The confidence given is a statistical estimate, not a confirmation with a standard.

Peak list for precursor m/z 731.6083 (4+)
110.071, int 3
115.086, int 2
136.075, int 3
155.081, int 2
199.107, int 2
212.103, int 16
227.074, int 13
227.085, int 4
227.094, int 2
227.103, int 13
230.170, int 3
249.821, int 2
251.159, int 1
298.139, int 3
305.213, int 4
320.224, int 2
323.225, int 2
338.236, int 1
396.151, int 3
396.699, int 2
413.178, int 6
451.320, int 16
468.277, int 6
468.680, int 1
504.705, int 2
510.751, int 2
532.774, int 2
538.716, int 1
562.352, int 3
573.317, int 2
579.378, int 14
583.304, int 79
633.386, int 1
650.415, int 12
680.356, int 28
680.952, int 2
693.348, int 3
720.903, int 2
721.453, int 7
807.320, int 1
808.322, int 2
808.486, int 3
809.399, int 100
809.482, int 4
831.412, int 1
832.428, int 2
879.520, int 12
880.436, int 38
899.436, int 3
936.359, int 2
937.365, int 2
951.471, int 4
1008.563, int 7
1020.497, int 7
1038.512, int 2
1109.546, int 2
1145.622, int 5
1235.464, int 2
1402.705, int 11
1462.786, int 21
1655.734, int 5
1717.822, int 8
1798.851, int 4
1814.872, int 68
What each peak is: 451.320 y1 +K[TMTpro], 579.378 y2 +Q, 650.415 y3 +A, 721.453 y4 +A, 808.486 y5 +S, 879.520 y6 +A, 1008.563 y7 +E, 1145.622 y8 +H, 573.317 y8++, 1402.705 y10 +PC[Carbamidomethyl], 1717.822 y14, 1814.872 y15 +P, 468.277 b1 +[TMTpro]-Y, 583.304 b2 +D, 680.356 b3 +P, 809.399 b4 +E, 880.436 b5 +A, 951.471 b6 +A, 1038.512 b7 +S, 1109.546 b8 +A, 562.352 y2-NH3, 633.386 y3-NH3, 693.348 y10-NH3++, 899.436 y15-NH3++, 1020.497 b7-H2O, 155.081 internal PG, 199.107 internal PE-CO, 212.103 internal NP, 227.103 internal PE, 298.139 internal PEA, 413.178 internal PGSGN, 110.071 immonium H, 136.075 immonium Y, 305.213 whole tag
Candidates, best first:
  [TMTpro]-YDPEAASAPGSGNPC[Carbamidomethyl]HEASAAQK[TMTpro] | 99%
Calculated mass: 2922.4063 Da
Bond coverage: 18 of 22
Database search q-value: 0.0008
Protein: Dermcidin (DCD, P81605)
Protein's organism: Homo sapiens
Specificity: one end was not made by the enzyme

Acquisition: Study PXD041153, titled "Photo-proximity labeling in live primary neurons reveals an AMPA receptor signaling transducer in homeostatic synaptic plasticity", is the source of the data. The biological material was derived from Rattus norvegicus. Experimental condition: material: primary neurons. The protease here was trypsin. Instrument: Orbitrap Exploris 480. Fragment m/z values are singly charged equivalents where a charge could be assigned, and as recorded otherwise.